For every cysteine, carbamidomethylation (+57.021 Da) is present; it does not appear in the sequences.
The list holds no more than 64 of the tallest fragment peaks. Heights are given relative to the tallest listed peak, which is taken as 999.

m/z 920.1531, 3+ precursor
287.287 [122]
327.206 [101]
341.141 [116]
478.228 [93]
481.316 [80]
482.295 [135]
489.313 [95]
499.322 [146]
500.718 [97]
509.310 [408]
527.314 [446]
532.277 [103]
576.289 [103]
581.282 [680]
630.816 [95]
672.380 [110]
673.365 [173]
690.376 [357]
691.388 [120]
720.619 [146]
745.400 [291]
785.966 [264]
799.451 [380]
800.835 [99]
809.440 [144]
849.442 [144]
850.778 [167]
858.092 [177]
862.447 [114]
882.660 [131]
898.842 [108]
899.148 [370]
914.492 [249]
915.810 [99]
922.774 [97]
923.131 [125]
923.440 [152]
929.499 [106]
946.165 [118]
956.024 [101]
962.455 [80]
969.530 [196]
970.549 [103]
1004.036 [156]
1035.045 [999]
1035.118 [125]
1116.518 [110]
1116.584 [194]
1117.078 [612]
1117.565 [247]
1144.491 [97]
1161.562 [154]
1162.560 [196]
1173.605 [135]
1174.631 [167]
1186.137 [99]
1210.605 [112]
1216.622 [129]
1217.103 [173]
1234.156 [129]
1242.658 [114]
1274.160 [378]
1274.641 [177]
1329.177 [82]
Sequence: LVNSLYPDGSKPVKVPENPPSM(+15.99)VFK
Estimated confidence: 90%
Lower-ranked matches: none close
Modified residues: oxidation on M22; Chemical formula: C126H200N30O37S; Intensity explained: 45%; Bond coverage: 8 of 24
Annotation:
  1161.562 y10
  581.282 y10++
  630.816 y11++
  1035.045 y19++
  1116.584 y20++
  1216.622 y22++
  849.442 y23+++
  327.206 b3
  527.314 b5
  690.376 b6
  1174.631 b11
  799.451 b15++
  969.530 b18++
  509.310 b5-H2O
  672.380 b6-H2O
  673.365 b6-NH3
  499.322 a5
  914.492 precursor-NH3+++
  478.228 NSLY internal
  1162.560 y10 isotope

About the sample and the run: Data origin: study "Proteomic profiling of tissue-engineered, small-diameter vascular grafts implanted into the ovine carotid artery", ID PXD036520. The sample was taken from Ovis aries. Proteomic profiling of biodegradable small-diameter tissue-engineered vascular grafts explanted from the sheep carotid artery after long-term implantation, to find molecular signatures of graft remodelling or failure. Grafts are compared with intact contralateral carotid arteries from the same animals. Cleavage enzyme: trypsin. Mass spectrometer used: timsTOF Pro.